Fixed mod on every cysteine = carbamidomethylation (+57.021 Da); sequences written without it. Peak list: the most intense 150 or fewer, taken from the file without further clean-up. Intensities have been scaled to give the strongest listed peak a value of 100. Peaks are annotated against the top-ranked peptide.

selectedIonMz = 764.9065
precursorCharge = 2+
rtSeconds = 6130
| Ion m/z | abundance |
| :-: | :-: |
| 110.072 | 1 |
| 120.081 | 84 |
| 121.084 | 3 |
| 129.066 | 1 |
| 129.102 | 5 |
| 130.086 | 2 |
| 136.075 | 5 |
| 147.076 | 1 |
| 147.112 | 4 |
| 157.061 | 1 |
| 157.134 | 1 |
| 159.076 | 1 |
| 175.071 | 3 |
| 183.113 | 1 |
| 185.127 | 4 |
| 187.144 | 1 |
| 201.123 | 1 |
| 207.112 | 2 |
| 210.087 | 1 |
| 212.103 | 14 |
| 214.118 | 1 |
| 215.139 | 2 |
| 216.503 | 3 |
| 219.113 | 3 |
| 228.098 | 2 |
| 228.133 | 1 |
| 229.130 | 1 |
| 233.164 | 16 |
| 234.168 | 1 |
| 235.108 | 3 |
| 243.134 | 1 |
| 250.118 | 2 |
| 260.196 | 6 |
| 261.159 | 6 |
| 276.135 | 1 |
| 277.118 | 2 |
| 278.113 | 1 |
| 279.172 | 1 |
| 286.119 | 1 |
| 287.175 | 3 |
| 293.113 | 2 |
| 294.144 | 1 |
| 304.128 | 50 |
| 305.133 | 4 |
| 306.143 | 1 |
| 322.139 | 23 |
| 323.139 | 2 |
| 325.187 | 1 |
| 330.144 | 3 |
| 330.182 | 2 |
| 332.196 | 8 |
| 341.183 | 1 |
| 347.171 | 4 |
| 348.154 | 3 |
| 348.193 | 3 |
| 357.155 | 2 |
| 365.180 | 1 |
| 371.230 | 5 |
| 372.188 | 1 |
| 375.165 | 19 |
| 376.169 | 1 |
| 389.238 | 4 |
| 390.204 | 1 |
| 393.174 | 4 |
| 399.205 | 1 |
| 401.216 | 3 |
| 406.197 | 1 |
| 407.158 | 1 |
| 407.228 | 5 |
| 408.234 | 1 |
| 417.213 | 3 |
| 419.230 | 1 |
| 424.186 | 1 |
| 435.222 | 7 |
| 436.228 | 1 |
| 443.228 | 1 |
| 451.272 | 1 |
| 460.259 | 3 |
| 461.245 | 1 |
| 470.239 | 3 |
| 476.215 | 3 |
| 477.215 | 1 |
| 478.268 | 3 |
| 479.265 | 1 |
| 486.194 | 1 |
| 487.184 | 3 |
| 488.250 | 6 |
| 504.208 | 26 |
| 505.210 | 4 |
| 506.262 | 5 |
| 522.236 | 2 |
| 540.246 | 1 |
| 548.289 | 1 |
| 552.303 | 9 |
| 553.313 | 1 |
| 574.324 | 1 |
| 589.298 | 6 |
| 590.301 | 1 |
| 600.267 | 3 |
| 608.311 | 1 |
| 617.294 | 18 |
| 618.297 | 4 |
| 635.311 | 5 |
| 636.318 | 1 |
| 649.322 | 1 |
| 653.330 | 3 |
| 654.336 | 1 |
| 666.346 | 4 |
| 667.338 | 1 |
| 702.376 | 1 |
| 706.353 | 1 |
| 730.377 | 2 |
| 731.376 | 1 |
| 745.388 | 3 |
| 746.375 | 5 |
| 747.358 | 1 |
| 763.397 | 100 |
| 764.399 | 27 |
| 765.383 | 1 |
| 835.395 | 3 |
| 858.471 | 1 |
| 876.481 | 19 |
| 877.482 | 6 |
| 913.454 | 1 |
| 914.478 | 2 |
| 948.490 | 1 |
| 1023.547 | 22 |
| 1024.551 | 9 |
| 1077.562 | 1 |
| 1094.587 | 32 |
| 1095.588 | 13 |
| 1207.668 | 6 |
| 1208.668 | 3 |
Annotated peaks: 147.112 [y1], 260.196 [y2], 389.238 [y3], 552.303 [y4], 666.346 [y5], 876.481 [y7], 1023.547 [y8], 1094.587 [y9], 1207.668 [y10], 175.071 [b2], 322.139 [b3], 435.222 [b4], 506.262 [b5], 653.330 [b6], 129.102 [y1-H2O], 130.086 [y1-NH3], 371.230 [y3-H2O], 649.322 [y5-NH3], 745.388 [y6-H2O], 746.375 [y6-NH3], 858.471 [y7-H2O], 1077.562 [y9-NH3], 157.061 [b2-H2O], 304.128 [b3-H2O], 417.213 [b4-H2O], 488.250 [b5-H2O], 635.311 [b6-H2O], 147.076 [a2], 294.144 [a3], 407.228 [a4], 478.268 [a5], 157.134 [int IA-CO], 185.127 [int IA], 207.112 [int SF-CO], 212.103 [int PN], 215.139 [int EL-CO], 219.113 [int AF], 233.164 [int FI-CO], 235.108 [int SF], 243.134 [int EL], 250.118 [int NY-CO], 261.159 [int FI], 278.113 [int NY], 293.113 [int YE], 325.187 [int IPN], 330.182 [int SFI-H2O], 332.196 [int FIA], 348.193 [int SFI], 375.165 [int PNY], 406.197 [int YEL], 407.158 [int NYE], 419.230 [int SFIA], 479.265 [int FIAF], 504.208 [int PNYE], 617.294 [int PNYEL], 120.081 [F immonium], 136.075 [Y immonium], 121.084 [F immonium isotope], 234.168 [int FI-CO isotope], 305.133 [b3-H2O isotope], 323.139 [b3 isotope], 376.169 [int PNY isotope], 408.234 [a4 isotope], 436.228 [b4 isotope], 505.210 [int PNYE isotope], 618.297 [int PNYEL isotope], 636.318 [b6-H2O isotope], 654.336 [b6 isotope], 877.482 [y7 isotope], 1024.551 [y8 isotope], 1095.588 [y9 isotope], 1208.668 [y10 isotope]
Peptide call: SSFIAFIPNYELK, firm, 99%
Matched intensity: 71% | Backbone bonds with an ion: 10 of 12 | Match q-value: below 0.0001 | Protein: Homoserine kinase (thrB, Q8DUG4) | Protein positions: 152-164

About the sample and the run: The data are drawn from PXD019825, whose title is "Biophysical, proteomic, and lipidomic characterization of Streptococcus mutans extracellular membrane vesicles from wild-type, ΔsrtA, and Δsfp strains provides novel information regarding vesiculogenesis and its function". The biological source of the sample is Streptococcus mutans serotype C. Conditions of this sample: material: cytoplasmic membrane; medium: Terleckyj defined medium; genotype: srtA deletion. Proteolysis: trypsin. Mass spectrometer used: Q Exactive HF.